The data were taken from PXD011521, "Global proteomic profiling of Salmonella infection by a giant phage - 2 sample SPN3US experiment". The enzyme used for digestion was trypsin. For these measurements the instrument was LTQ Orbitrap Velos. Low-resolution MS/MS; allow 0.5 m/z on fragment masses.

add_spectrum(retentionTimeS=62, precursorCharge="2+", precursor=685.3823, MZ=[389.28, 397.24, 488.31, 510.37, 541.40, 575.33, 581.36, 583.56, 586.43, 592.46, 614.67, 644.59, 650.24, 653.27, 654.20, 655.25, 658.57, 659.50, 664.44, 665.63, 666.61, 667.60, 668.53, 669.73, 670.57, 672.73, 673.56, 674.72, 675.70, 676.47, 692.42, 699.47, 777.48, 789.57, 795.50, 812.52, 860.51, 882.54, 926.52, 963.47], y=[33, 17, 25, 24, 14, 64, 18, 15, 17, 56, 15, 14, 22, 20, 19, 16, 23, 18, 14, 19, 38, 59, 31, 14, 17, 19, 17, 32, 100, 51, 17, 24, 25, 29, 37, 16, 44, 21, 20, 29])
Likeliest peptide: DAPLIATLSVNQK (0.99)
Theoretical neutral mass: 1368.7613 Da
Precursor mass error: -8.2 ppm
Share of listed intensity explained: 37%
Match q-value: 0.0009
Observed mass: 1368.750 Da
Order taken from the database: D1-A2, P3-L4, T7-L8, N11-K13
Annotated peaks: 389.28 [y3 +NQK] | 488.31 [y4 +V] | 575.33 [y5 +S] | 789.57 [y7 +TL] | 860.51 [y8 +A] | 592.46 [y11^2 +PLI] | 397.24 [b4] | 510.37 [b5 +I] | 581.36 [b6 +A] | 795.50 [b8 +TL] | 882.54 [b9 +S] | 664.44 [b7-H2O] | 777.48 [b8-H2O]